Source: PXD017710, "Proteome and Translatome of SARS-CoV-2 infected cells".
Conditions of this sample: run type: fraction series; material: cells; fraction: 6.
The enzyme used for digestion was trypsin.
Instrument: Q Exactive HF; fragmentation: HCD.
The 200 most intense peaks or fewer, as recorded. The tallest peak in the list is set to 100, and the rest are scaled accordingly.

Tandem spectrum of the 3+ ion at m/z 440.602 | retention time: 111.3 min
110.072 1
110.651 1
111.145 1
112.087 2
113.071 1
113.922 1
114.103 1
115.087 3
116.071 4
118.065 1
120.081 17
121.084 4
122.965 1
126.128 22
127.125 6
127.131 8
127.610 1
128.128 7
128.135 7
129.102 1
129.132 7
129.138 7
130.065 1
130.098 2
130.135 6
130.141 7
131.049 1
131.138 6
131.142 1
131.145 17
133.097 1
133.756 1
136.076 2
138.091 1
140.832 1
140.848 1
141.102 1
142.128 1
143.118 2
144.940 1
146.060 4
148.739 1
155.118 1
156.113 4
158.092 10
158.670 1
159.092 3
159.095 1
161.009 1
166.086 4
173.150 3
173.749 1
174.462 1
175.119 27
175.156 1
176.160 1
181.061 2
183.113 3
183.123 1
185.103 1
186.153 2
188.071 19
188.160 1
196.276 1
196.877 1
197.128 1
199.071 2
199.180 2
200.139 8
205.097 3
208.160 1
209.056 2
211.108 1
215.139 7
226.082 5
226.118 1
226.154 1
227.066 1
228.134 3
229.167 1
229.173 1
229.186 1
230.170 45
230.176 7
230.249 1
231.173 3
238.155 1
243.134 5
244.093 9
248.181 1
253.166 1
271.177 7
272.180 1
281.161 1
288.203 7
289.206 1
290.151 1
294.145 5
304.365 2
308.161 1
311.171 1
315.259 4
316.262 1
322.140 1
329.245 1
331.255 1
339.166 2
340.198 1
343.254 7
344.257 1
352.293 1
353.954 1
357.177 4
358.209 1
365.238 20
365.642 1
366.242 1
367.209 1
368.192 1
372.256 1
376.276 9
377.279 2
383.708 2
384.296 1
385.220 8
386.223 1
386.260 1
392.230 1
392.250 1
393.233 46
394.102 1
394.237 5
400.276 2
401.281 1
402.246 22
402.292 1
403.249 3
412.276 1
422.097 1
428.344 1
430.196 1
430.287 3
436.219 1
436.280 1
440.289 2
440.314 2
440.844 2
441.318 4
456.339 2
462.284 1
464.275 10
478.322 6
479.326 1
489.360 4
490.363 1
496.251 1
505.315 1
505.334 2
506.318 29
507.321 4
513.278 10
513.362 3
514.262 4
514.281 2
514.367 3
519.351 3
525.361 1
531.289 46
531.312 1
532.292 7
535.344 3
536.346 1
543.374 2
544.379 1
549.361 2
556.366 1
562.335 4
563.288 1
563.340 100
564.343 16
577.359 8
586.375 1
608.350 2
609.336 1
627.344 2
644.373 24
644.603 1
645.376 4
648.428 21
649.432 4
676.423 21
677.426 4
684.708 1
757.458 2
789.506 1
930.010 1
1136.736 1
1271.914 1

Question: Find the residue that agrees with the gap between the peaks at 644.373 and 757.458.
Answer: Gap: 113.085 | Match: leucine or isoleucine (L/I) | Residue mass: 113.084

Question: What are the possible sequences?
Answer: (tmt)-YLGLLENLR
Match probability: 99%
Could also be: nothing close

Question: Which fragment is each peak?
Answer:
m/z 563.34: b3
m/z 393.23: b1
m/z 531.29: y4
m/z 230.17: tag ion
m/z 506.32: b2
m/z 175.12: y1
m/z 644.37: y5
m/z 126.13: tag reporter
m/z 402.25: y3
m/z 676.42: b4
m/z 648.43: a4
m/z 365.24: a1
m/z 131.15: tag reporter
m/z 564.34: b3 iso1
m/z 158.09: y1-NH3
m/z 513.28: y4-H2O
m/z 244.09: int EN
m/z 200.14: int NL-CO
m/z 385.22: y3-NH3
m/z 127.13: tag reporter
m/z 129.14: tag reporter
m/z 271.18: y2-NH3
m/z 128.14: tag reporter
m/z 532.29: y4 iso1
m/z 130.14: tag reporter
m/z 128.13: tag reporter
m/z 215.14: int LE-CO
m/z 129.13: tag reporter
m/z 288.20: y2
m/z 127.13: tag reporter
m/z 478.32: a2
m/z 130.14: tag reporter
m/z 131.14: tag reporter
m/z 243.13: int LE
m/z 394.24: b1 iso1
m/z 226.08: int EN-H2O
m/z 677.43: b4 iso1
m/z 645.38: y5 iso1
m/z 649.43: a4 iso1
m/z 507.32: b2 iso1
m/z 357.18: int LEN
m/z 514.26: y4-NH3
m/z 231.17: tag ion iso1
m/z 535.34: a3
m/z 228.13: int NL
m/z 403.25: y3 iso1
m/z 112.09: imm. R-NH3
m/z 339.17: int LEN-H2O
m/z 136.08: imm. Y
m/z 757.46: y6
m/z 627.34: y5-NH3
m/z 514.28: y4-H2O iso1
m/z 479.33: a2 iso1
m/z 289.21: y2 iso1
m/z 366.24: a1 iso1
m/z 789.51: b5
m/z 536.35: a3 iso1
m/z 272.18: y2-NH3 iso1
m/z 131.14: tag reporter
m/z 159.10: y1-NH3 iso1
m/z 386.22: y3-NH3 iso1

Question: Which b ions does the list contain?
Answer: b1, b2, b3, b4 and b5.

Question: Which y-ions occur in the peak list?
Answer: y1, y2, y3, y4, y5 and y6.

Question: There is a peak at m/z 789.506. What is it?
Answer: The ion b5 gives the peak at m/z 789.506; it corresponds to the first 5 residues (YLGLL), charge 1+.